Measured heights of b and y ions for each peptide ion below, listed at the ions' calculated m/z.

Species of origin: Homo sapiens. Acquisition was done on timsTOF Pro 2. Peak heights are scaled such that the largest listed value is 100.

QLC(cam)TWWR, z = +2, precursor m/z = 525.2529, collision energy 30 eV
361.20 83 y2
402.18 26 b3
547.28 100 y3
648.33 34 y4
808.36 61 y5
921.44 39 y6

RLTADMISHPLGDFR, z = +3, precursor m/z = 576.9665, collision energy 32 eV
322.19 87 y2
344.68 33 b6^2
444.73 21 b8^2
494.24 21 y4
513.26 19 b9^2
557.30 37 b5
607.32 100 y5
618.33 9 b11^2
688.34 38 b6
704.36 33 b13^2
704.37 68 y6
801.43 18 b7
841.43 62 y7
888.46 45 b8
1025.52 13 b9
1041.55 13 y9

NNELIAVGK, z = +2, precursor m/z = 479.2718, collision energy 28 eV
204.13 22 y2
303.20 33 y3
358.14 4 b3
374.24 100 y4
487.32 48 y5
600.41 41 y6
729.45 23 y7
843.49 3 y8